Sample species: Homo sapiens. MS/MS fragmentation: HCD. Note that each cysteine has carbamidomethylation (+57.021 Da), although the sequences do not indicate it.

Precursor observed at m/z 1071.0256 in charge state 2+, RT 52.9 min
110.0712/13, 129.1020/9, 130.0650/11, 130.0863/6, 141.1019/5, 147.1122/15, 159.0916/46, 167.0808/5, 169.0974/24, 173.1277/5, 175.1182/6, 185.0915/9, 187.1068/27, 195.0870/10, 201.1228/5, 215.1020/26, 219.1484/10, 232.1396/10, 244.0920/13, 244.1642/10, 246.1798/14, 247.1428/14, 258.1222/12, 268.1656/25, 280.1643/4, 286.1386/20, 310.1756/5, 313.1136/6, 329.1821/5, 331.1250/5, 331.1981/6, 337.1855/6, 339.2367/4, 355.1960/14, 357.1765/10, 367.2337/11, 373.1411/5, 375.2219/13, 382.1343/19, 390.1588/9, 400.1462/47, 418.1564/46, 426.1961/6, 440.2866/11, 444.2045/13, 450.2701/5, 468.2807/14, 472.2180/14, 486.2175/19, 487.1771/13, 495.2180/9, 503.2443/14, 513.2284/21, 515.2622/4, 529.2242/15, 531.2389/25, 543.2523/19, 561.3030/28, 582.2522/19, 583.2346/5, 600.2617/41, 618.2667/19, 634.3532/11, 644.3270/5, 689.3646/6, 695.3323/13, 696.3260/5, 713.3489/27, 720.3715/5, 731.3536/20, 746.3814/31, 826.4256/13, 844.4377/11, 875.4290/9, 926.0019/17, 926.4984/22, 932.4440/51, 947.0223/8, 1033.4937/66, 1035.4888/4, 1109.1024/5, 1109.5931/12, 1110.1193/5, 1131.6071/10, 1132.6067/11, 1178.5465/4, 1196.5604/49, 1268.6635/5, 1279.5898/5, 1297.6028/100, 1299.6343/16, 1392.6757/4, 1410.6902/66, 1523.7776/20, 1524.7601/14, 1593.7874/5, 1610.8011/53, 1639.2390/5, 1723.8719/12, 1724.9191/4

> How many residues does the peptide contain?
It has 20 residues.

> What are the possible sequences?
SSDGAISLLTYTGEGQWEVK (0.99)

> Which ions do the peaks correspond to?
147.1122 -> y1 +K | 246.1798 -> y2 +V | 375.2219 -> y3 +E | 561.3030 -> y4 +W | 689.3646 -> y5 +Q | 746.3814 -> y6 +G | 875.4290 -> y7 +E | 932.4440 -> y8 +G | 1033.4937 -> y9 +T | 1196.5604 -> y10 +Y | 1297.6028 -> y11 +T | 1410.6902 -> y12 +L | 1523.7776 -> y13 +L | 1610.8011 -> y14 +S | 1723.8719 -> y15 +I | 418.1564 -> b5 | 531.2389 -> b6 +I | 618.2667 -> b7 +S | 731.3536 -> b8 +L | 844.4377 -> b9 +L | 129.1020 -> y1-18 | 130.0863 -> y1-17 | 1178.5465 -> y10-18 | 1279.5898 -> y11-18 | 1392.6757 -> y12-18 | 1593.7874 -> y14-17 | 400.1462 -> b5-18 | 513.2284 -> b6-18 | 600.2617 -> b7-18 | 713.3489 -> b8-18 | 826.4256 -> b9-18 | 390.1588 -> a5 | 503.2443 -> a6 | 173.1277 -> IS-28 internal | 201.1228 -> IS internal | 244.0920 -> DGA internal | 329.1821 -> GAIS internal | 331.1250 -> SDGA internal | 357.1765 -> DGAI internal | 543.2523 -> QWEV internal | 159.0916 -> imm W

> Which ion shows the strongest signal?
Peak m/z 1297.6028 -> y11: the last 11 residues (TYTGEGQWEVK), charge 1+.